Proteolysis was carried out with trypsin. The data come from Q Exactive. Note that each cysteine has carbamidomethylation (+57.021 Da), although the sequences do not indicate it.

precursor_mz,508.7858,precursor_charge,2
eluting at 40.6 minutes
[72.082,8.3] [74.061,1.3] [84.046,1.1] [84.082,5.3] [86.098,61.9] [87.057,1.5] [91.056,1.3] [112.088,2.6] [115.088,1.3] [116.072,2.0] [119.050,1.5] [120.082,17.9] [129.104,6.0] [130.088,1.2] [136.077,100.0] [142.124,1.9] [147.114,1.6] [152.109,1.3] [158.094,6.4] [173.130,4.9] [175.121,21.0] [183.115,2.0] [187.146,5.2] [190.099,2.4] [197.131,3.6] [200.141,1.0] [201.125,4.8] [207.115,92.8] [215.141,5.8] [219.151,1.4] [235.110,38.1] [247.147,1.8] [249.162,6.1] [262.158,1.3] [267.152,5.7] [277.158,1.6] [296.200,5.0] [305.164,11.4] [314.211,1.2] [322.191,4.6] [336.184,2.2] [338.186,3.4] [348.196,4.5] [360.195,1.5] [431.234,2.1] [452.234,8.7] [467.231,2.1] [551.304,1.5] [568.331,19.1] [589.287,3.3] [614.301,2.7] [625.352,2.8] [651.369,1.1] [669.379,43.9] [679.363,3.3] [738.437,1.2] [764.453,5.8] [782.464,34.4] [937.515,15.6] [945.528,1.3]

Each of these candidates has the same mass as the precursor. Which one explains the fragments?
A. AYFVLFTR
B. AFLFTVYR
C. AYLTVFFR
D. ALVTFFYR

Answer: C (AYLTVFFR). b and y ions matched to peaks: 4 for A, 3 for B, 8 for C and 3 for D.

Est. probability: 90%
Explained peaks: 136.077 is imm Y; 207.115 is a2; 86.098 is imm L/I; 669.379 is y5; 235.110 is b2; 782.464 is y6; 175.121 is y1; 568.331 is y4; 120.082 is imm F; 305.164 is y2-NH3; 452.234 is y3-NH3; 72.082 is imm V; 158.094 is y1-NH3; 249.162 is int. YL-CO; 215.141 is int. LT; 764.453 is y6-H2O; 187.146 is int. LT-CO; 296.200 is int. LTV-H2O; 173.130 is int. TV-CO; 201.125 is int. TV; 322.191 is y2; 348.196 is b3; 197.131 is int. LT-H2O; 112.088 is imm R-NH3; 431.234 is b4-H2O; 183.115 is int. TV-H2O; 247.147 is int. VF; 277.158 is int. YL; 551.304 is y4-NH3; 219.151 is int. VF-CO; 74.061 is imm T; 945.528 is y7; 314.211 is int. LTV; 651.369 is y5-H2O